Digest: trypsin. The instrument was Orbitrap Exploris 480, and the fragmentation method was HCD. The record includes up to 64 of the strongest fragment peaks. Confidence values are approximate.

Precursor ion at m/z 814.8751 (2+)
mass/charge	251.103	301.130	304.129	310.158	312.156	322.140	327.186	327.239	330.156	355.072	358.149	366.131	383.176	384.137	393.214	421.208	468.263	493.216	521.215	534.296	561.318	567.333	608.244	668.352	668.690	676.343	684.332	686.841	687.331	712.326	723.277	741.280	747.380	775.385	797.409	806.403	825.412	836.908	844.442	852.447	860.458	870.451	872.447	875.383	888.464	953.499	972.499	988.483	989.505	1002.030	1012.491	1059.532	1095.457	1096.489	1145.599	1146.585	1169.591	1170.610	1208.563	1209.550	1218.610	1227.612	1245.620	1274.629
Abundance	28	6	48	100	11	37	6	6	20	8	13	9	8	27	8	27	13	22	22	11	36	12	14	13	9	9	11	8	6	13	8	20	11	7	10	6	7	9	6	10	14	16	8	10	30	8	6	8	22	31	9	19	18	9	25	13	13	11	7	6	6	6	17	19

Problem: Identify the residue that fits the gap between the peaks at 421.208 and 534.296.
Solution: Here the gap is 113.088, a match for leucine or isoleucine (L/I) with its residue mass of 113.084.

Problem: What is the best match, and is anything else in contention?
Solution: SSFVLK(+226.08)GGGWYSD
Posterior probability: 90%
Next best: none

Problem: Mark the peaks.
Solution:
301.130,internal GGW
304.129,b3-H2O
322.140,b3
358.149,internal GGGW
366.131,y3-H2O
384.137,y3
393.214,a4
421.208,b4
534.296,b5
567.333,internal VLK(+226.08)
723.277,y7-H2O
741.280,y7
870.451,b6-H2O
888.464,b6
1059.532,b9
1095.457,y8
1208.563,y9
1227.612,b10-H2O
1245.620,b10

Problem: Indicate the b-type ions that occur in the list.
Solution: b3, b4, b5, b6, b9 and b10.